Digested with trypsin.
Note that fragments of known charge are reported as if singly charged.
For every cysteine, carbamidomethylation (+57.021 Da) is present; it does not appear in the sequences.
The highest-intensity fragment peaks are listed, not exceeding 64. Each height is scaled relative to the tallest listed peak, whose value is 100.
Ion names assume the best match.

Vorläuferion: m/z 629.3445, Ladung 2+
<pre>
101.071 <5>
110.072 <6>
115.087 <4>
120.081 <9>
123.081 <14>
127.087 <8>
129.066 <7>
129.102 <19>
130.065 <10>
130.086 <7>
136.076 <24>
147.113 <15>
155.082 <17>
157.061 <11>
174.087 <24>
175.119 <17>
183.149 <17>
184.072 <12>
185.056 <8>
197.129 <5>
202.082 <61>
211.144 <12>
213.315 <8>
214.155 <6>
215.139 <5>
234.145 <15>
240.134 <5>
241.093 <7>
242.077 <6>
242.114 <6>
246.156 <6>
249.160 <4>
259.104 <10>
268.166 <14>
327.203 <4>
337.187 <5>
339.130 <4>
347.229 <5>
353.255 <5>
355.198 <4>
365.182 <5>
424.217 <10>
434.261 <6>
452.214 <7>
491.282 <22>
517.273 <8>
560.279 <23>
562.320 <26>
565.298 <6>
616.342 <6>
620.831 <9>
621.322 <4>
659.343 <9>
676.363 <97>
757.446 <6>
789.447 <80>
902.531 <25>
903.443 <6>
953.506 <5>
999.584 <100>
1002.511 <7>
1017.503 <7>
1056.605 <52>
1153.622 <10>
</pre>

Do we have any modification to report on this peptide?
No modifications to list.

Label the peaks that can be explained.
147.11,y1 +K
234.15,y2 +S
347.23,y3 +L
434.26,y4 +S
491.28,y5 +G
562.32,y6 +A
676.36,y7 +N
789.45,y8 +I
902.53,y9 +L
999.58,y10 +P
1056.61,y11 +G
202.08,b2 +NS
259.10,b3 +G
129.10,y1-H2O
130.09,y1-NH3
659.34,y7-NH3
184.07,b2-H2O
185.06,b2-NH3
241.09,b3-H2O
242.08,b3-NH3
339.13,b4-NH3
452.21,b5-NH3
565.30,b6-NH3
174.09,a2
620.83,precursor-NH3 2+
101.07,internal AG-CO
127.09,internal GP-CO
129.07,internal AG
155.08,internal GP
183.15,internal PL-CO
211.14,internal PL
242.11,internal SGP
268.17,internal GPL
355.20,internal SGPL

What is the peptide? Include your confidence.
* NSGPLINAGSLSK - 99%

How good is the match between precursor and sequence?
Computed m/z 629.3435, giving +1.6 ppm error.